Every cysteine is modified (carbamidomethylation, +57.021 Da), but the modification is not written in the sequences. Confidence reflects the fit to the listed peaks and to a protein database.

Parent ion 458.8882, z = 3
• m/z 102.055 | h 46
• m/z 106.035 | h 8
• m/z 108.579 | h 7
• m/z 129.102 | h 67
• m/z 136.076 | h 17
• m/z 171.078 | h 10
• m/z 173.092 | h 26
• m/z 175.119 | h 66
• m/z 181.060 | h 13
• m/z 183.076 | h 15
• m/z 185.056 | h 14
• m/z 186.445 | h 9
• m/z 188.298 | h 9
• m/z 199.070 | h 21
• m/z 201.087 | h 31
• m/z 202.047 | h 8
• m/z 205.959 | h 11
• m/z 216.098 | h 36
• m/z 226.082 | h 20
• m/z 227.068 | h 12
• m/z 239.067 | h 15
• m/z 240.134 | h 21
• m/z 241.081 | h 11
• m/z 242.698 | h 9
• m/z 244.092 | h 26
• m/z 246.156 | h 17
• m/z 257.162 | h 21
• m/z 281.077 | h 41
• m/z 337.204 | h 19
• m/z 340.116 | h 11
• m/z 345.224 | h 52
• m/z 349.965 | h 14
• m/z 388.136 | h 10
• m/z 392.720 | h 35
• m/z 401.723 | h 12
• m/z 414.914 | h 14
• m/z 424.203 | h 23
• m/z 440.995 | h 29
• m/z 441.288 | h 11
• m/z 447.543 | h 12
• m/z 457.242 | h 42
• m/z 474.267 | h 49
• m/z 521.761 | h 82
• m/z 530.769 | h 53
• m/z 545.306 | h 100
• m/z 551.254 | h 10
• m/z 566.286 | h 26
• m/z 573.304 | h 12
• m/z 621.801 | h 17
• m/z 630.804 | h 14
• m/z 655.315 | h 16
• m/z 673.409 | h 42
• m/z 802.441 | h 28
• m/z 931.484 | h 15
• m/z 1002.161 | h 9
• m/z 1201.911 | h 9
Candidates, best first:
1) NEAEEEKAEVAR 99%
PTMs: none; Precursor error: +0.4 ppm; Explained intensity: 65%; Measured neutral mass: 1373.643 Da; Residues the ladder does not order: none
Explained peaks:
• m/z 102.055 | h 46 | annotation immonium E
• m/z 106.035 | h 8 | annotation unknown
• m/z 108.579 | h 7 | annotation unknown
• m/z 129.102 | h 67 | annotation unknown
• m/z 136.076 | h 17 | annotation unknown
• m/z 171.078 | h 10 | annotation unknown
• m/z 173.092 | h 26 | annotation internal EA-CO
• m/z 175.119 | h 66 | annotation y1
• m/z 181.060 | h 13 | annotation unknown
• m/z 183.076 | h 15 | annotation internal EA-H2O
• m/z 185.056 | h 14 | annotation unknown
• m/z 186.445 | h 9 | annotation unknown
• m/z 188.298 | h 9 | annotation unknown
• m/z 199.070 | h 21 | annotation unknown
• m/z 201.087 | h 31 | annotation internal EA
• m/z 202.047 | h 8 | annotation unknown
• m/z 205.959 | h 11 | annotation unknown
• m/z 216.098 | h 36 | annotation a2
• m/z 226.082 | h 20 | annotation b2-H2O
• m/z 227.068 | h 12 | annotation b2-NH3
• m/z 239.067 | h 15 | annotation unknown
• m/z 240.134 | h 21 | annotation unknown
• m/z 241.081 | h 11 | annotation unknown
• m/z 242.698 | h 9 | annotation unknown
• m/z 244.092 | h 26 | annotation b2
• m/z 246.156 | h 17 | annotation y2
• m/z 257.162 | h 21 | annotation unknown
• m/z 281.077 | h 41 | annotation unknown
• m/z 337.204 | h 19 | annotation y6²⁺
• m/z 340.116 | h 11 | annotation unknown
• m/z 345.224 | h 52 | annotation y3
• m/z 349.965 | h 14 | annotation unknown
• m/z 388.136 | h 10 | annotation internal EEE
• m/z 392.720 | h 35 | annotation y7-H2O²⁺
• m/z 401.723 | h 12 | annotation y7²⁺
• m/z 414.914 | h 14 | annotation unknown
• m/z 424.203 | h 23 | annotation unknown
• m/z 440.995 | h 29 | annotation unknown
• m/z 441.288 | h 11 | annotation unknown
• m/z 447.543 | h 12 | annotation unknown
• m/z 457.242 | h 42 | annotation y4-NH3
• m/z 474.267 | h 49 | annotation y4
• m/z 521.761 | h 82 | annotation y9-H2O²⁺
• m/z 530.769 | h 53 | annotation y9²⁺
• m/z 545.306 | h 100 | annotation y5
• m/z 551.254 | h 10 | annotation unknown
• m/z 566.286 | h 26 | annotation y10²⁺
• m/z 573.304 | h 12 | annotation unknown
• m/z 621.801 | h 17 | annotation y11-H2O²⁺
• m/z 630.804 | h 14 | annotation y11²⁺
• m/z 655.315 | h 16 | annotation unknown
• m/z 673.409 | h 42 | annotation y6
• m/z 802.441 | h 28 | annotation y7
• m/z 931.484 | h 15 | annotation y8
• m/z 1002.161 | h 9 | annotation unknown
• m/z 1201.911 | h 9 | annotation unknown

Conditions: The digesting enzyme was trypsin. Acquisition: HCD on Q Exactive.